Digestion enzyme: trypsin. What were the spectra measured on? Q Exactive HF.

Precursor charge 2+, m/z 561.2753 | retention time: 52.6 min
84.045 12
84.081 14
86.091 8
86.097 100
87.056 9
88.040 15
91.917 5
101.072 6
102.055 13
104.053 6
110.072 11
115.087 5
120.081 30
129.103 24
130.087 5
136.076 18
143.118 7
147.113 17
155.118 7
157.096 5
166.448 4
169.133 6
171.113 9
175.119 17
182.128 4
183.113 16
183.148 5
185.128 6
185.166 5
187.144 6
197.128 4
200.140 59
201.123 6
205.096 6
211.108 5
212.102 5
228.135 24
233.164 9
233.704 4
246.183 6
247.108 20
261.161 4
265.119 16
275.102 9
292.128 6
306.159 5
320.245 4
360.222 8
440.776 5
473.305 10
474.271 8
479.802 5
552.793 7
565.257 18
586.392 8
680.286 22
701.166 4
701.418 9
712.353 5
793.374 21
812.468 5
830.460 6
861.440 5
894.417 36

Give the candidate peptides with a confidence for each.
NLTLDQMMR
How sure: 0.99
Alternative assignments: nothing close

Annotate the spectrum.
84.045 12 imm. Q-NH3
84.081 14 unknown
86.091 8 unknown
86.097 100 imm. L/I
87.056 9 a1
88.040 15 imm. D
91.917 5 unknown
101.072 6 imm. Q
102.055 13 unknown
104.053 6 imm. M
110.072 11 unknown
115.087 5 unknown
120.081 30 unknown
129.103 24 unknown
130.087 5 unknown
136.076 18 unknown
143.118 7 unknown
147.113 17 unknown
155.118 7 unknown
157.096 5 unknown
166.448 4 unknown
169.133 6 unknown
171.113 9 unknown
175.119 17 y1
182.128 4 unknown
183.113 16 unknown
183.148 5 unknown
185.128 6 unknown
185.166 5 unknown
187.144 6 unknown
197.128 4 unknown
200.140 59 a2
201.123 6 unknown
205.096 6 unknown
211.108 5 b2-NH3
212.102 5 unknown
228.135 24 b2
233.164 9 unknown
233.704 4 unknown
246.183 6 unknown
247.108 20 unknown
261.161 4 unknown
265.119 16 unknown
275.102 9 unknown
292.128 6 unknown
306.159 5 y2
320.245 4 unknown
360.222 8 unknown
440.776 5 unknown
473.305 10 unknown
474.271 8 unknown
479.802 5 unknown
552.793 7 unknown
565.257 18 y4
586.392 8 unknown
680.286 22 y5
701.166 4 unknown
701.418 9 unknown
712.353 5 unknown
793.374 21 y6
812.468 5 unknown
830.460 6 unknown
861.440 5 unknown
894.417 36 y7

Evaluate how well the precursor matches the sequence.
By calculation the m/z is 561.2757, which means an error of -0.8 ppm.

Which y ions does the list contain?
y1, y2, y4, y5, y6 and y7.